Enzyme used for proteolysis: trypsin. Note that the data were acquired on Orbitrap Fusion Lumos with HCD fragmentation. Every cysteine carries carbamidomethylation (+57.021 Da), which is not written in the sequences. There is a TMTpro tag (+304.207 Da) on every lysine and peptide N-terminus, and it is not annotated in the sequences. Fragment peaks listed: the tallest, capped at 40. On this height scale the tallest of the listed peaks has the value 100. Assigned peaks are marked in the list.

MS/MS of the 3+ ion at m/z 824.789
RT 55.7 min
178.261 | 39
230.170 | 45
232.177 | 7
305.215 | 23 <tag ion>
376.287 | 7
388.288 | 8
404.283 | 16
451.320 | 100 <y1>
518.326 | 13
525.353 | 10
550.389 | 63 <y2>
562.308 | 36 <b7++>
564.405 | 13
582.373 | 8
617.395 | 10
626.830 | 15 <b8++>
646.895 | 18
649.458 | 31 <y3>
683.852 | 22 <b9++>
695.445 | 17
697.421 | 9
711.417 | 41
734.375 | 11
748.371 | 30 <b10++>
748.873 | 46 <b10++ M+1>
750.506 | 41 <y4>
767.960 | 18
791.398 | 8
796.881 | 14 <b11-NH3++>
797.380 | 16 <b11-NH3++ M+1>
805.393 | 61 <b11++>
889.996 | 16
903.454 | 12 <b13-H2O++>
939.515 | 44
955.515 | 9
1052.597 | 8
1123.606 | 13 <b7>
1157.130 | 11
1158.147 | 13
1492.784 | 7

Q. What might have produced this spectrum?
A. RVTFEADENENITVVK, high
Probable co-eluting peptide: VNVKNEEIDEMIK, charge 3, m/z 825.15; its peaks: 518.326 is b2, 564.405 is y2, 617.395 is b3, 695.445 is y3, 939.515 is y5, 1052.597 is y6